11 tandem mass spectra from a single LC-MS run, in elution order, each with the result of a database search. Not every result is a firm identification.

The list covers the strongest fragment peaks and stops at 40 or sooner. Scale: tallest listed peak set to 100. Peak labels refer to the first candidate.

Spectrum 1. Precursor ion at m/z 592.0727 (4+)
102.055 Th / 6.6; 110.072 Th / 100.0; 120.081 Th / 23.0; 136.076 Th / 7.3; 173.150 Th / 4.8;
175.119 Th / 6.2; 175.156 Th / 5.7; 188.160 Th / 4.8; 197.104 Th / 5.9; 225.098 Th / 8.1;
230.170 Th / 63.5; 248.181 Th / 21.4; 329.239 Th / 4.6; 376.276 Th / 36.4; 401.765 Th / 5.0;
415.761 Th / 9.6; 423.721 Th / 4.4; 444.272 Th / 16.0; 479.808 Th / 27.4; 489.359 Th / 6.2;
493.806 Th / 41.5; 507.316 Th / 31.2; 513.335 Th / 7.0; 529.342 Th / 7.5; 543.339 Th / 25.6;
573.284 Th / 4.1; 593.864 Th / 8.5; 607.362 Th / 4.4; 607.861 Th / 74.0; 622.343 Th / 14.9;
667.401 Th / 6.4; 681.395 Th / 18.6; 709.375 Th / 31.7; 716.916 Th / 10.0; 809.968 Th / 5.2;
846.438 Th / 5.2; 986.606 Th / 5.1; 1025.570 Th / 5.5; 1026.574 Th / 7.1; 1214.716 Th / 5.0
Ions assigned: 110.072 is immonium H; 607.861 is b7++; 230.170 is tag ion; 493.806 is b5++; 376.276 is y1; 709.375 is y4; 507.316 is y2; 543.339 is b6++; 120.081 is immonium F; 681.395 is b8++; 444.272 is b4++; 622.343 is y3; 716.916 is b9++; 415.761 is b3++; 225.098 is int SH; 102.055 is immonium E; 197.104 is int SH-CO; 846.438 is y5; 986.606 is b5; 1214.716 is b7; 423.721 is y5++
Candidates:
1. (tmt)-K(tmt)NEGVVEFASHSDMK(tmt): secure
Molecular formula: C95[13C]12H172N23[15N]3O31S
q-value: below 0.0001
From protein: Serine/arginine-rich splicing factor 5 (srsf5a, Q6TGT9)

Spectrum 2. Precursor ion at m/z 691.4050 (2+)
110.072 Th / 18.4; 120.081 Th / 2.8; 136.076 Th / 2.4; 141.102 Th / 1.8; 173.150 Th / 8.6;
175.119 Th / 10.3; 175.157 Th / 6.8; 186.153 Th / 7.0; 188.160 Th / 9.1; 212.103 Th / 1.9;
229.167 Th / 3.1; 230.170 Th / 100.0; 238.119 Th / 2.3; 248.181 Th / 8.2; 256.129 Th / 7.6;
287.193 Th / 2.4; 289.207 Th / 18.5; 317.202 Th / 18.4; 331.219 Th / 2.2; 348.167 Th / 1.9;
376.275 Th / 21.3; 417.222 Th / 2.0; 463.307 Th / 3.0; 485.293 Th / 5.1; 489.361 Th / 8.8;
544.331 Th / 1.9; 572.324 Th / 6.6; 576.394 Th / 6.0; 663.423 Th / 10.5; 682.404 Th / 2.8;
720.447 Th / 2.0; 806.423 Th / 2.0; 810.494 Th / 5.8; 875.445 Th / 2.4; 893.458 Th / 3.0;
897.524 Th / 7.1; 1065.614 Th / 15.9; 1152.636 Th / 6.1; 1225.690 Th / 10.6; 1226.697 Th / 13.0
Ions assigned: 230.170 is tag ion; 376.275 is y1; 289.207 is a1; 317.202 is b1; 1065.614 is y8; 663.423 is y4; 489.361 is y2; 256.129 is int PAS; 897.524 is y6; 572.324 is b4; 576.394 is y3; 810.494 is y5; 485.293 is b3; 893.458 is b7; 120.081 is immonium F; 682.404 is precursor-H2O++; 875.445 is b7-H2O; 238.119 is int PAS-H2O; 806.423 is b6; 544.331 is a4
Candidates:
1. (tmt)-SPASFSSLK(tmt): secure
Molecular formula: C57[13C]8H106N12[15N]2O18
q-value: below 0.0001
From protein: Coiled-coil domain-containing protein 62 isoform X1 (ccdc62, A0AC58GJC4)

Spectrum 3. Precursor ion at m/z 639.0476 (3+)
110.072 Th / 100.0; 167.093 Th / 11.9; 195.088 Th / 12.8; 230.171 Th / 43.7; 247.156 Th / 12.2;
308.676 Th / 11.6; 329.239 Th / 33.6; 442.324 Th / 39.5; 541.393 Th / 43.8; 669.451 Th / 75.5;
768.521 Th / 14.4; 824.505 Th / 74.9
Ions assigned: 110.072 is immonium H; 669.451 is b4; 824.505 is y8; 541.393 is b3; 230.171 is tag ion; 442.324 is b2; 329.239 is b1; 768.521 is b5; 195.088 is int GH; 167.093 is int GH-CO
Candidates:
1. (tmt)-VLVQVGHEPLAPTLGR: probable
Molecular formula: C84[13C]4H148N23[15N]O23
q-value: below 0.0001
From protein: Mitochondrial carrier homolog 2 (mtch2, Q9PUL9)

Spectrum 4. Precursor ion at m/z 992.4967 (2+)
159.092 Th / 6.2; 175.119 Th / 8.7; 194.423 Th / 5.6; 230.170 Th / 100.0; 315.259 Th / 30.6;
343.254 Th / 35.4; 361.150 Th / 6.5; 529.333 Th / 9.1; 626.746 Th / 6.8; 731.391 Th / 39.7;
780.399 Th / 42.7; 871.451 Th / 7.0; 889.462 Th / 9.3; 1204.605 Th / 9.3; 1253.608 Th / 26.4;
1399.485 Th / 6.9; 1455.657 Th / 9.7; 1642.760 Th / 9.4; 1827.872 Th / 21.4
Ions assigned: 230.170 is tag ion; 780.399 is y7; 731.391 is b4; 343.254 is b1; 315.259 is a1; 1253.608 is y12; 889.462 is b6; 1204.605 is b9; 529.333 is b2; 175.119 is y1; 871.451 is b6-H2O; 159.092 is immonium W
Candidates:
1. (tmt)-LWSDASVTDVGNAYTR: probable
Molecular formula: C84[13C]4H135N22[15N]O29
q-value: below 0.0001
From protein: Beta-hexosaminidase (hexb, A0A8M2BJ34)

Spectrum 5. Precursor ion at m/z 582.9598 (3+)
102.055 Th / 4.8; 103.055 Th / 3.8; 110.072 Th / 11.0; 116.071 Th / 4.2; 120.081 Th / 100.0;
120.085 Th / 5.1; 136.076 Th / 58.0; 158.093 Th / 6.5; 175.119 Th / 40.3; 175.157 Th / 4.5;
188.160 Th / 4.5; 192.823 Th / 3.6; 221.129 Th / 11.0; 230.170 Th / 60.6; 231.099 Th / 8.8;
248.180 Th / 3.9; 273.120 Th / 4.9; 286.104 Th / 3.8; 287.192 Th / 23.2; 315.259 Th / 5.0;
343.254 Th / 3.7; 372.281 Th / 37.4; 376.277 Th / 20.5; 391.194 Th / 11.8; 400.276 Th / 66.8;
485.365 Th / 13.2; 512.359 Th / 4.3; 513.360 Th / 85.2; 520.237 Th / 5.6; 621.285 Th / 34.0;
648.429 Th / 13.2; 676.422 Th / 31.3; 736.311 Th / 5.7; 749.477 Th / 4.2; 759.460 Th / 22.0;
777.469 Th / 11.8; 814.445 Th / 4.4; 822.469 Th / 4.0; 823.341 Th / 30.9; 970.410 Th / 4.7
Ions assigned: 120.081 is immonium F; 513.360 is b3; 400.276 is b2; 230.170 is tag ion; 136.076 is immonium Y; 175.119 is y1; 372.281 is a2; 621.285 is y5; 676.422 is b4; 823.341 is y7; 287.192 is b1; 759.460 is b5-H2O; 485.365 is a3; 648.429 is a4; 391.194 is y3; 777.469 is b5; 231.099 is int TE; 158.093 is y1-NH3; 736.311 is y6; 520.237 is y4; 273.120 is y2-NH3; 102.055 is immonium E; 970.410 is y8; 749.477 is a5
Candidates:
1. (tmt)-GILYTFSDTETDR: secure
Molecular formula: C74[13C]4H120N17[15N]O27
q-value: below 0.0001
From protein: Adenylate kinase 4, mitochondrial (ak4, Q6NUY0)

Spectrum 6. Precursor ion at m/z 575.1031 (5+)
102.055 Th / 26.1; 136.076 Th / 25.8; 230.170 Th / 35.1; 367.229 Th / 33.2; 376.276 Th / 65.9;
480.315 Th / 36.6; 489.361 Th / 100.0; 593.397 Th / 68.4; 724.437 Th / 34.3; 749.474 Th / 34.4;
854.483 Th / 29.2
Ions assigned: 489.361 is y2; 593.397 is b3; 376.276 is y1; 480.315 is b2; 230.170 is tag ion; 749.474 is y4; 724.437 is b4; 367.229 is b1; 102.055 is immonium E; 136.076 is immonium Y
Candidates:
1. (tmt)-HIIMEQGQEILQGDEGDPYLK(tmt): probable
Molecular formula: C121[13C]8H205N29[15N]2O40S
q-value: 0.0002
From protein: Cofilin-1 (cfl1, Q6TH32)

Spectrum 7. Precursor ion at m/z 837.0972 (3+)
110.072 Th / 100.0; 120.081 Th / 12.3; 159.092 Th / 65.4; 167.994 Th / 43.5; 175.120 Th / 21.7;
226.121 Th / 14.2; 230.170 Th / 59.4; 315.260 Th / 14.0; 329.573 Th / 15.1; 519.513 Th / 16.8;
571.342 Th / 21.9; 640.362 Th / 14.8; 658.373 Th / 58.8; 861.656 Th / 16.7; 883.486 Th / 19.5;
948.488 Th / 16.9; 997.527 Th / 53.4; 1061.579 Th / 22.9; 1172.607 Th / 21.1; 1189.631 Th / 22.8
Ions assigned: 110.072 is immonium H; 159.092 is immonium W; 230.170 is tag ion; 658.373 is b4; 997.527 is b7; 1061.579 is y9; 1189.631 is y10; 571.342 is b3; 175.120 is y1; 1172.607 is y10-NH3; 883.486 is b6; 948.488 is y8; 640.362 is b4-H2O; 226.121 is int PQ; 315.260 is a1; 120.081 is immonium F
Candidates:
1. (tmt)-INNSPQNWHQLENIGNFVR: probable
Molecular formula: C108[13C]4H170N33[15N]O32
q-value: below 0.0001
From protein: Calponin (cnn1b, A0A0R4IGU0)

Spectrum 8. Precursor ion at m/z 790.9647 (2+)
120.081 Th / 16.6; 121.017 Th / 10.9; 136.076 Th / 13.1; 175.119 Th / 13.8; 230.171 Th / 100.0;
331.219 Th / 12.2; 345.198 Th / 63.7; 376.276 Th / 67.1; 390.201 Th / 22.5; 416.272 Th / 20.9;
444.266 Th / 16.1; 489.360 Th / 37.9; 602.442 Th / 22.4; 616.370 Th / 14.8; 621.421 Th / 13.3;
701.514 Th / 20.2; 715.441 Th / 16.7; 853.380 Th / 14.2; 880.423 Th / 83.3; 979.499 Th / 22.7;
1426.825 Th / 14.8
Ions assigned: 230.171 is tag ion; 880.423 is b6; 376.276 is y1; 345.198 is b1; 489.360 is y2; 979.499 is b7; 602.442 is y3; 416.272 is a2; 701.514 is y4; 120.081 is immonium F; 444.266 is b2
Candidates:
1. (tmt)-DVFSSDVLLK(tmt): secure
Molecular formula: C67[13C]8H123N13[15N]2O21
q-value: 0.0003
From protein: NAD(P) transhydrogenase, mitochondrial isoform X1 (nnt, A0AC58I8H8)

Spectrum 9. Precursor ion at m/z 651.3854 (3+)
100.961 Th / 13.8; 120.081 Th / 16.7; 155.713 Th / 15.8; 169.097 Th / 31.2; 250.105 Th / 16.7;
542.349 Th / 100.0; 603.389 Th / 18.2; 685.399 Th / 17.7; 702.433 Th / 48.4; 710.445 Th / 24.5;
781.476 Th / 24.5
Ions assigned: 542.349 is b4; 702.433 is y6; 169.097 is int AP; 781.476 is b7; 710.445 is b6; 685.399 is y6-NH3; 120.081 is immonium F
Candidates:
1. (tmt)-AAVAPAAVGELAPAVFLR: uncertain

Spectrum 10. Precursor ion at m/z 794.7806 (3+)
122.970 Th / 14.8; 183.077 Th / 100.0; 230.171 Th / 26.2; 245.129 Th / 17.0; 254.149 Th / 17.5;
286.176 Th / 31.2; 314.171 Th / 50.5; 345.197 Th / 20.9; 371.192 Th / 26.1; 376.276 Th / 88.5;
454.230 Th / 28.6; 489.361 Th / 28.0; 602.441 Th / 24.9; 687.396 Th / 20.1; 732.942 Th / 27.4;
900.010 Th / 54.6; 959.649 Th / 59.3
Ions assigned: 183.077 is b2-H2O; 376.276 is y1; 959.649 is y6; 314.171 is b3; 286.176 is a3; 454.230 is b5-H2O; 489.361 is y2; 732.942 is y10++; 230.171 is tag ion; 371.192 is b4; 602.441 is y3; 245.129 is int PF
Candidates:
1. (ac)-SALGTLAFDEYGRPFIIIK(tmt): probable
Molecular formula: C110[13C]4H177N24[15N]O30
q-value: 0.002
From protein: T-complex protein 1 subunit epsilon (cct5, Q6NVI6)

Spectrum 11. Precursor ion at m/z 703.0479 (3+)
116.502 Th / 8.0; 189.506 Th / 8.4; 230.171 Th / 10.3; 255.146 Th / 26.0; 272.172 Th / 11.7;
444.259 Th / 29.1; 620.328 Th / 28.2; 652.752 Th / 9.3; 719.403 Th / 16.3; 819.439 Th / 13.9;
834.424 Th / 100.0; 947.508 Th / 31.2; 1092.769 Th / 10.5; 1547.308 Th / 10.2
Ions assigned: 834.424 is b6; 947.508 is b7; 444.259 is y4; 620.328 is b4; 255.146 is y2-NH3; 719.403 is b5; 819.439 is y7; 272.172 is y2; 230.171 is tag ion
Candidates:
1. (tmt)-MSTAVDLLLDFLDTAPR: probable
Molecular formula: C91[13C]4H156N21[15N]O29S
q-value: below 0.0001

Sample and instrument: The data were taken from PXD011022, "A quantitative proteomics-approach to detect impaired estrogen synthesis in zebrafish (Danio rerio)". In terms of species, the sample is from Danio rerio. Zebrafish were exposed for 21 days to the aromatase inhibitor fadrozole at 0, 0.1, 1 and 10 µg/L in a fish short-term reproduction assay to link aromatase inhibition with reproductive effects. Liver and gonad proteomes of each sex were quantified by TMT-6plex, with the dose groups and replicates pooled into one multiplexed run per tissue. Experimental condition: material: testis; time: 21 days exposure. Proteolysis was carried out with trypsin. Instrument for these spectra: Q Exactive.